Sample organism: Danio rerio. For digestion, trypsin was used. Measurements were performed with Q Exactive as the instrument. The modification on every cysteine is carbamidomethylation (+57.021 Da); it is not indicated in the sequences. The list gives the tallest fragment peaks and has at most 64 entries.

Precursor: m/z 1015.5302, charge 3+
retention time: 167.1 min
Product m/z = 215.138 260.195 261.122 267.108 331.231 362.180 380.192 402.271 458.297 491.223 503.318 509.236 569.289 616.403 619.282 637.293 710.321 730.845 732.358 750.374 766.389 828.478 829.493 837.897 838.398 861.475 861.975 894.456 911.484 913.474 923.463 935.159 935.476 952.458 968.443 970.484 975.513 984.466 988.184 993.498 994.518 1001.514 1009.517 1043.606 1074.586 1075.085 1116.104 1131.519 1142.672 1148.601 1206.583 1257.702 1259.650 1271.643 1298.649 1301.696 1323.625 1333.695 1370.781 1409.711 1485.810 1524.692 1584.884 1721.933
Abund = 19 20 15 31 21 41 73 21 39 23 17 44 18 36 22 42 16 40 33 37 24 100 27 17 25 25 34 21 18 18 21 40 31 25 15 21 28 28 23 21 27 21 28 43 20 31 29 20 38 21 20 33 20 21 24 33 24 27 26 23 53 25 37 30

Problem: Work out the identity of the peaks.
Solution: {"a2": 215.14, "y2": 260.20, "internal-HE": 267.11, "y3": 331.23, "b3-H2O": 362.18, "b3": 380.19, "y4": 402.27, "b4-H2O": 491.22, "y5": 503.32, "b4": 509.24, "internal-PDLTAA": 569.29, "y6": 616.40, "b5-H2O": 619.28, "b5": 637.29, "b12++": 730.85, "b6-H2O": 732.36, "b6": 750.37, "y8": 828.48, "b14++": 837.90, "b14++ M+1": 838.40, "y16++": 861.48, "y16++ M+1": 861.98, "b8": 968.44, "p-H2O+++": 1009.52, "y10": 1043.61, "y20++": 1074.59, "y20++ M+1": 1075.09, "y11": 1142.67, "b21-NH3++": 1206.58, "y12": 1257.70, "y23-H2O++": 1259.65, "b22++": 1271.64, "b11": 1323.63, "y13": 1370.78, "y14": 1485.81, "y15": 1584.88, "y16": 1721.93}

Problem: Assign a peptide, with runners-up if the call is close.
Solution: ELHEQLM[Oxidation]AQQVHVDLDVSKPDLTAALK
Assignment confidence: almost certain, 99%

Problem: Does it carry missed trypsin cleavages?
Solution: None present.

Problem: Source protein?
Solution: Glial fibrillary acidic protein (gfap, Q58EE9), residues 222 to 248.